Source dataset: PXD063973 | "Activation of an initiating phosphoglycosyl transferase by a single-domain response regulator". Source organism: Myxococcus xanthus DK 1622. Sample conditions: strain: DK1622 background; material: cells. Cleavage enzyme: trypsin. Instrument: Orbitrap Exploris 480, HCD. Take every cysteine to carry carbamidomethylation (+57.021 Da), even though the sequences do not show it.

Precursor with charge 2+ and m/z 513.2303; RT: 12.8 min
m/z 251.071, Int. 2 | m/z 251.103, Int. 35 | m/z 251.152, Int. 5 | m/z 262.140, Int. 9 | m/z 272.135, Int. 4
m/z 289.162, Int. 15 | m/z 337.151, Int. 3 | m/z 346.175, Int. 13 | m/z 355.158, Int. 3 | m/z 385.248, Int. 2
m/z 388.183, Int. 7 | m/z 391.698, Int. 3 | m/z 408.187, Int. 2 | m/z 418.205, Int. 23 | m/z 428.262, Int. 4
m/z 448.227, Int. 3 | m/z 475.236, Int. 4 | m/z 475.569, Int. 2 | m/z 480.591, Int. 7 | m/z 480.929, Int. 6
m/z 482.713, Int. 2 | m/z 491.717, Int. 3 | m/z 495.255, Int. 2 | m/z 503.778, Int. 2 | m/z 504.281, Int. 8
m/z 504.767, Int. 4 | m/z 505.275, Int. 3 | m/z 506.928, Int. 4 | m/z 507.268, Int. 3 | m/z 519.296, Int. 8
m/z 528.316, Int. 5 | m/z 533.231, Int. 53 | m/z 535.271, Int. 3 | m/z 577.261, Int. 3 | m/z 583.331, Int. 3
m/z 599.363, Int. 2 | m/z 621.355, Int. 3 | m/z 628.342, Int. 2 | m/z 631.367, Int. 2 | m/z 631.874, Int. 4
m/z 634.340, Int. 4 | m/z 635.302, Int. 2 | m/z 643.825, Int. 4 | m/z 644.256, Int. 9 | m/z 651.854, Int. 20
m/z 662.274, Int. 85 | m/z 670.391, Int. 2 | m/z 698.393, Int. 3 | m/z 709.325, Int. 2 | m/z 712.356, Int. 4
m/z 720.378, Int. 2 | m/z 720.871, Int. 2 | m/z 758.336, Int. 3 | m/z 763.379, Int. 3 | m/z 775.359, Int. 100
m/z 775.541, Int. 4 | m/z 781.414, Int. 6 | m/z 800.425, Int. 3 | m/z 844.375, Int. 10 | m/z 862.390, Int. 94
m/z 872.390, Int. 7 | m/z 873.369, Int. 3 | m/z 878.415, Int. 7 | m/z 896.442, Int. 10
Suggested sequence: YSLEDENR
Match confidence: 0.99
Modified residues: none; Formula: C42H64N12O18; Calculated monoisotopic mass: 1024.4462 Da; Error: -0.1 ppm; Backbone bonds with an ion: 6 of 7; Peptide ends: one end was not made by the enzyme; Order not fixed by the main ion series: N7-R8
Annotation: b2 = 251.103 | y2-NH3 = 272.135 | y2 = 289.162 | b3-H2O = 346.175 | y6 2+ = 388.183 | y3 = 418.205 | y4 = 533.231 | y5 = 662.274 | y6-NH3 = 758.336 | y6 = 775.359 | y7-H2O = 844.375 | y7 = 862.390